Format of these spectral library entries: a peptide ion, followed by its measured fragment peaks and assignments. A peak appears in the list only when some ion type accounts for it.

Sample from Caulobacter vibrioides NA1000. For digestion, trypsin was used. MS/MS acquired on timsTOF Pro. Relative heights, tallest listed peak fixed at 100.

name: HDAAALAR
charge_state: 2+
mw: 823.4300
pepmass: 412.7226
masses: [229.13, 253.09, 258.11, 306.12, 324.13, 327.20, 329.14, 342.21, 359.24, 367.17, 395.17, 403.72, 430.28, 466.20, 484.29, 501.31, 551.29, 572.35, 579.29, 670.35, 687.38, 824.44]
heights: [1, 11, 7, 6, 3, 2, 10, 4, 7, 2, 3, 2, 7, 9, 2, 19, 1, 62, 3, 4, 100, 21]
ion: ["y2-NH3", "b2", "int(DAA)", "b3-H2O", "b3", "int(AAAL)", "int(DAAA)", "y3-NH3", "y3", "a4", "b4", "precursor-H2O++", "y4", "b5", "y5-NH3", "y5", "a6", "y6", "b6", "y7-NH3", "y7", "precursor"]
Probability correct: 99%

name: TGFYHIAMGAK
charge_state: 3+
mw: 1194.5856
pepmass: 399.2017
masses: [275.17, 278.15, 306.14, 406.21, 448.19, 477.25, 505.22, 590.33, 727.39]
heights: [34, 9, 12, 12, 45, 100, 34, 38, 37]
ion: ["y3", "a3", "b3", "y4", "int(FYH)", "y5", "int(GFYH)", "y6", "y7"]
Probability correct: 99%

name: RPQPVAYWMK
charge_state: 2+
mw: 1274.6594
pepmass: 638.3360
masses: [364.21, 464.23, 578.34, 627.30, 649.38, 698.34, 784.45, 812.45, 894.46, 998.52, 1275.66]
heights: [3, 1, 3, 2, 3, 2, 3, 6, 1, 5, 100]
ion: ["b3-H2O", "y3", "b5", "y4", "b6", "y5", "a7", "b7", "y7", "b8", "precursor"]
Probability correct: 99%

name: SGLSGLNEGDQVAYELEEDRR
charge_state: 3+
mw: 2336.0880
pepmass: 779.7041
masses: [258.14, 327.17, 345.18, 384.19, 402.20, 487.29, 497.27, 515.28, 590.78, 629.32, 741.35, 758.37, 1097.03, 1407.68, 1522.71, 1561.74, 1579.74, 1708.78, 1804.80, 1822.82, 1935.90, 1974.90, 1992.93, 2061.93, 2079.96, 2175.04, 2337.10]
heights: [6, 5, 7, 3, 7, 12, 6, 10, 3, 4, 3, 3, 4, 8, 4, 3, 29, 23, 4, 68, 23, 4, 64, 12, 100, 3, 71]
ion: ["b3", "b4-H2O", "b4", "b5-H2O", "b5", "a6", "b6-H2O", "b6", "y9++", "b7", "b8-NH3", "b8", "y19++", "y11", "y12", "y13-H2O", "y13", "y14", "y15-H2O", "y15", "y16", "y17-H2O", "y17", "y18-H2O", "y18", "y19-H2O", "precursor"]
Probability correct: 99%